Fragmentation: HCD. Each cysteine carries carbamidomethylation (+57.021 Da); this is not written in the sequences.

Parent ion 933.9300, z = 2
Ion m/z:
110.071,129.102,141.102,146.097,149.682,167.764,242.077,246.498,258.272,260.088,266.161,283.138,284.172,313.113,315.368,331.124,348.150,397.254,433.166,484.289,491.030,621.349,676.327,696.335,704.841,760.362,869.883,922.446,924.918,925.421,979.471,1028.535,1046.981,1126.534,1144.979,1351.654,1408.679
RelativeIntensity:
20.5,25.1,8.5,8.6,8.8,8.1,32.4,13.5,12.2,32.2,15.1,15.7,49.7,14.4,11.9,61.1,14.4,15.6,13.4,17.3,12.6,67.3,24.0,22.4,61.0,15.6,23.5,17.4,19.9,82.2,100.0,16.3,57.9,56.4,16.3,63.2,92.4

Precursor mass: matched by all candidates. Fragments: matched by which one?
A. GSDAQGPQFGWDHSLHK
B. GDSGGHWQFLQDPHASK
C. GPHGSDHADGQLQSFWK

Final answer: A, GSDAQGPQFGWDHSLHK.

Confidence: confident
Identified fragments: 110.071 (imm. H), 129.102 (y1-H2O), 242.077 (b3-H2O), 260.088 (b3), 266.161 (y2-H2O), 283.138 (int QGP), 284.172 (y2), 313.113 (b4-H2O), 331.124 (b4), 397.254 (y3), 484.289 (y4), 621.349 (y5), 676.327 (y11^2), 696.335 (y12-NH3^2), 704.841 (y12^2), 760.362 (y13-NH3^2), 922.446 (y7), 924.918 (precursor-H2O^2), 925.421 (precursor-NH3^2), 979.471 (y8), 1126.534 (y9), 1351.654 (y11), 1408.679 (y12)